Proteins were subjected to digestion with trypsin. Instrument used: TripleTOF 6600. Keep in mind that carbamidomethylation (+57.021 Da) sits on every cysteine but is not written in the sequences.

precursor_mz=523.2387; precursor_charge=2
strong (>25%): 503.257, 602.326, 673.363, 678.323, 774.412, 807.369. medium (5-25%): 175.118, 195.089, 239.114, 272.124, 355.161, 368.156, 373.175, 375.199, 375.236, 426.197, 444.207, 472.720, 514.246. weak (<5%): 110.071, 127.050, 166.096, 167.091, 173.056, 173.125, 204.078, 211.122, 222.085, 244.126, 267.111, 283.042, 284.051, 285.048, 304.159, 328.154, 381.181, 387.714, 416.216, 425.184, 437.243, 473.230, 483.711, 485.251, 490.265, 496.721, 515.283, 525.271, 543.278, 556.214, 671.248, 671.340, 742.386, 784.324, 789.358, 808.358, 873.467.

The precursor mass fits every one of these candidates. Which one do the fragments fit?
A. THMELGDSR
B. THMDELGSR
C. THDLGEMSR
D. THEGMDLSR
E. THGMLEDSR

The peptide is THEGMDLSR (D).

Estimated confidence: firm
What each peak is: y1 175.118, y3 375.236, y4 490.265, y6 678.323, y7 807.369, y8²⁺ 472.720, b2 239.114, b3 368.156, b4 425.184, b5 556.214, b6 671.248, b7 784.324, y4-NH3 473.230, y7-H2O 789.358, a2 211.122, HE internal 267.111, imm. H 110.071